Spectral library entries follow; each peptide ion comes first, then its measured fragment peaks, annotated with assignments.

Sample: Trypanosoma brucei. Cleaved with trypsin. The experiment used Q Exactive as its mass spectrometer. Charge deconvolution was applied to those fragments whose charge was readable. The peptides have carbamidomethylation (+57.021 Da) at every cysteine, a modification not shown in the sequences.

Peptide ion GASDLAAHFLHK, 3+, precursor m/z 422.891
1) 101.071  84 = a2
2) 110.072  35 = immonium H
3) 120.081  23 = immonium F
4) 129.066  41 = b2
5) 129.103  23 = y1-H2O
6) 130.086  16 = y1-NH3
7) 143.118  34
8) 147.113  19 = y1
9) 157.061  8
10) 171.113  29
11) 173.129  29
12) 175.119  10
13) 201.124  20
14) 203.066  11 = int. SD
15) 254.150  12
16) 255.145  17
17) 266.161  14 = y2-H2O
18) 272.172  14
19) 284.172  18 = y2
20) 316.150  19 = int. SDL
21) 398.218  10 = int. HFL
22) 472.288  100
23) 540.294  9
24) 544.325  15 = y4
25) 571.357  35
26) 654.395  12
27) 663.372  15
28) 672.404  83
29) 681.383  36 = y5
30) 725.432  34
31) 743.445  31
32) 752.422  34 = y6
33) 805.448  13
34) 823.459  50 = y7
35) 851.539  10
36) 855.437  8
37) 936.540  32 = y8
38) 1051.577  14 = y9
39) 1120.592  10 = y10-H2O
40) 1138.601  31 = y10
Confidence in the match: 0.99